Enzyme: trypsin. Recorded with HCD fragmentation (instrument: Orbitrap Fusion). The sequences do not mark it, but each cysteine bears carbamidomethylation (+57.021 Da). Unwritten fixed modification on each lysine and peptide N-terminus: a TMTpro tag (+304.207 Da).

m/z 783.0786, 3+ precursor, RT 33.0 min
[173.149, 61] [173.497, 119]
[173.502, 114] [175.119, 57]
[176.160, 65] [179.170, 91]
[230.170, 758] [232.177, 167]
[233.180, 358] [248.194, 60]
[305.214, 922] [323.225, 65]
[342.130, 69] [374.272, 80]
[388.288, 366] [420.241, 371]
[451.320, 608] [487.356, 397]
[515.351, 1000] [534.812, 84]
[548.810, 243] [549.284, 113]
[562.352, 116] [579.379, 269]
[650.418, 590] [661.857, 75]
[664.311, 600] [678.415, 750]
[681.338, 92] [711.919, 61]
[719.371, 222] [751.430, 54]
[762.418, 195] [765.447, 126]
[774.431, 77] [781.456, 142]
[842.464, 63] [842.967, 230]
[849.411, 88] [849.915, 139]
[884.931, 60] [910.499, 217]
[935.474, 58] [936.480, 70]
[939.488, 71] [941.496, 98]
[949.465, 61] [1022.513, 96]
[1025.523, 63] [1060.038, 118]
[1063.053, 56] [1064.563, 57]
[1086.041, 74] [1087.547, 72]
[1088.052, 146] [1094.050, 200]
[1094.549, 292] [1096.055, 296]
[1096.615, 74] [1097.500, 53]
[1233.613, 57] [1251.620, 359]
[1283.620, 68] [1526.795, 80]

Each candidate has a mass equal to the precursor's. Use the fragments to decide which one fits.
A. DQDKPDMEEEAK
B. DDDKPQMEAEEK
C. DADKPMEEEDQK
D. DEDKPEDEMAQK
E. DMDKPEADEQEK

D - DEDKPEDEMAQK. b and y ions matched to peaks: 3 for A, 2 for B, 4 for C, 17 for D and 2 for E.

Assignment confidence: 99%
What each peak is: 305.214 [cleaved tag], 342.130 [int. PED], 420.241 [b1+], 451.320 [y1+], 548.810 [b4++], 549.284 [b2+], 562.352 [y2-NH3+], 579.379 [y2+], 650.418 [y3+], 661.857 [b6++], 664.311 [b3+], 719.371 [b7++], 774.431 [int. EDKP], 781.456 [y4+], 842.464 [y9++], 849.411 [b9++], 849.915 [b9++ isotope], 884.931 [b10++], 910.499 [y5+], 1025.523 [y6+], 1096.615 [b4+], 1233.613 [y8-H2O+], 1251.620 [y8+]